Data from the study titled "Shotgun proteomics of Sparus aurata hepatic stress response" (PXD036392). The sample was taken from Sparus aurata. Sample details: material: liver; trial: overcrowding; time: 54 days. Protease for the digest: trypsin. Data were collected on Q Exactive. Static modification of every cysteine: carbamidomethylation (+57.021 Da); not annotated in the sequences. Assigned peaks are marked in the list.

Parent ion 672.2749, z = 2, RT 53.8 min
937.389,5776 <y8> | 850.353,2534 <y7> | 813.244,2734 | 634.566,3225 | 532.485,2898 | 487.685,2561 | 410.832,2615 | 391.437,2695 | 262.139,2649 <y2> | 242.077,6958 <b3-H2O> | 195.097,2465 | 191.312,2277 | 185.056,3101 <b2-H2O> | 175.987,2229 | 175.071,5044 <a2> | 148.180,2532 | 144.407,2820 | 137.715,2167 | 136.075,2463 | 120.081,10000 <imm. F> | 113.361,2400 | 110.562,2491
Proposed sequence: DSGFSDVNMEDK
Confidence: 90%
Modifications: none
Formula: C54H82N14O24S
Share of listed intensity explained: 48%
Bonds covered: 3 of 11
Protein: Zgc:194242 (zgc:194242, A0A671U2V1)
Protein positions: 183-194
Organism: Sparus aurata
Neutral mass: 1342.535 Da